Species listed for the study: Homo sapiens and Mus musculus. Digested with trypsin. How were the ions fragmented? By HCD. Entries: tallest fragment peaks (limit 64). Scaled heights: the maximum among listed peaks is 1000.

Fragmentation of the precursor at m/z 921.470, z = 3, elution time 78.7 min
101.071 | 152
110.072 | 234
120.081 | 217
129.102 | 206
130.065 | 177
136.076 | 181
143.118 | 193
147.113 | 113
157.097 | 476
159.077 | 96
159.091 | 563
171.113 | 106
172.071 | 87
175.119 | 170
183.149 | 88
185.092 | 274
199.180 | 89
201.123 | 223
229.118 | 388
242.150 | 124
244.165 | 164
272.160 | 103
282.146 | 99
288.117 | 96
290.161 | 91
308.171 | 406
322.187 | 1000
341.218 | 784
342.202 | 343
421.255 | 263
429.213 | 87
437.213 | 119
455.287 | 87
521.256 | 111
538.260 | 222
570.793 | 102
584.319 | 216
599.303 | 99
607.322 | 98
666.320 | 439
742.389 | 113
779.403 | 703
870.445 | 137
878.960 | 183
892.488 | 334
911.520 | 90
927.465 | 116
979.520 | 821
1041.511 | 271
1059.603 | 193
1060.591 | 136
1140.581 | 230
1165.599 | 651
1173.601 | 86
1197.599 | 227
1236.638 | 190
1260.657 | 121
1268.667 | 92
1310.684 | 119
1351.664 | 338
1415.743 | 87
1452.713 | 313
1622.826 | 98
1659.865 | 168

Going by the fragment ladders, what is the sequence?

For precursor m/z 921.470 and charge 3+: neutral mass 2761.388 Da.

y fragments, read from the C-terminus, starting with one water and one proton (19.018):
y1 175.119: +156.101 = R
y2 322.187: +147.068 = F
y3 437.213: +115.026 = D
y4 538.260: +101.047 = T
y5 666.320: +128.060 = Q
y6 779.403: +113.083 = L/I
y7 892.488: +113.085 = L/I
y8 979.520: +87.032 = S
y9 1165.599: +186.079 = W
y10 1236.638: +71.039 = A
y11 1351.664: +115.026 = maybe D
y12 1452.713: +101.049 = T
y14 1622.826: +170.113 = a gap, perhaps A + V, or G + L/I
The gap from the last y ion to the whole peptide (MH+) is 1139.57, which corresponds to an open gap

Reading the b ions from the N-terminus, with a proton (1.007) as the start:
b2 171.113: +170.106 = a gap, perhaps A + V, or G + L/I
b3 308.171: +137.058 = H
b4 421.255: +113.084 = L/I
b5 584.319: +163.064 = Y
b7 742.389: +158.070 = a gap, perhaps A + S, or G + T
b8 870.445: +128.056 = Q
b9 927.465: +57.020 = G
b10 1041.511: +114.046 = N
b11 1140.581: +99.070 = V
b12 1197.599: +57.018 = G
b13 1310.684: +113.085 = L/I

The steps fix [170.106]HLY[158.070]QGNVGLT[115.026]AWSLLQTDFR, where a mass stands for residues that they leave open. Mass does not tell L from I, so L stands for either.

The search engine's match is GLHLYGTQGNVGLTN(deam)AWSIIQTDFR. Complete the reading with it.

GL accounts for the 170.106 gap (calc. 170.106).
GT accounts for the 158.070 gap (calc. 158.069).
N(deam) accounts for the 115.026 gap (calc. 115.027).
The whole peptide comes to 2761.382 Da, against 2761.388 measured.

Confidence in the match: near certain, 99%
Fragment annotation:
m/z 101.071: Imm-Q
m/z 110.072: Imm-H
m/z 120.081: Imm-F
m/z 129.102: internal VG-28
m/z 136.076: Imm-Y
m/z 143.118: a2
m/z 157.097: internal VG
m/z 159.077: internal GT
m/z 159.091: Imm-W
m/z 171.113: b2
m/z 172.071: internal GN
m/z 175.119: y1
m/z 201.123: internal SI
m/z 242.150: internal IQ
m/z 272.160: internal GLT
m/z 288.117: internal TN(deam)A
m/z 290.161: b3-18
m/z 308.171: b3
m/z 322.187: y2
m/z 421.255: b4
m/z 437.213: y3
m/z 521.256: b10^2
m/z 538.260: y4
m/z 570.793: b11^2
m/z 584.319: b5
m/z 599.303: b12^2
m/z 666.320: y5
m/z 742.389: b7
m/z 779.403: y6
m/z 870.445: b8
m/z 892.488: y7
m/z 927.465: b9
m/z 979.520: y8
m/z 1041.511: b10
m/z 1140.581: b11
m/z 1165.599: y9
m/z 1197.599: b12
m/z 1236.638: y10
m/z 1310.684: b13
m/z 1351.664: y11
m/z 1452.713: y12
m/z 1622.826: y14